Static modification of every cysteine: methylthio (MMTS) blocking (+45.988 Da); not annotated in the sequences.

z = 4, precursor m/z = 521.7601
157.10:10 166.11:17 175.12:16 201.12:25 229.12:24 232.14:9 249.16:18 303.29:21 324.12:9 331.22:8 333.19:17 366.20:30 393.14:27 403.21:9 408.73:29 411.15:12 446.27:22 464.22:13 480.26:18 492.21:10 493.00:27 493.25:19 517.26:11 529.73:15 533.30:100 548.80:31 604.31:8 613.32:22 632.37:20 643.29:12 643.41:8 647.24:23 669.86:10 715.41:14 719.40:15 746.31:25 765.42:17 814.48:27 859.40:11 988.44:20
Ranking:
1. DMRDEVLEHELTVADRR 90%
Mods: none
Error: -0.2 ppm
Intensity explained: 38%
Organism: Mus musculus
Order not fixed by the main ion series: M2-E5, E10-D15
Assignments: y1 = 175.12 | y2 = 331.22 | y2 2+ = 166.11 | y8 2+ = 480.26 | y9 2+ = 548.80 | y9 3+ = 366.20 | y10 2+ = 613.32 | y11 2+ = 669.86 | y16 4+ = 493.00 | b5 = 647.24 | b6 = 746.31 | b7 = 859.40 | b8 = 988.44 | y10-H2O 2+ = 604.31 | precursor-H2O 4+ = 517.26 | y16 4+ 13C = 493.25

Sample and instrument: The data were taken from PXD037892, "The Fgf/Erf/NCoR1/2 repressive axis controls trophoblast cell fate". The material is from Mus musculus. Sample details: strain: TSGFP trophoblast stem cell line; material: trophoblast stem cells; genotype: Tbl1x-3xFlag overexpression; treatment: PD0325901; dose: 3 µM; extract: anti-FLAG co-immunoprecipitation of nuclear extract, on-bead digest; method: Q Exactive HF. The proteins had been digested by trypsin. The fragments were produced by HCD.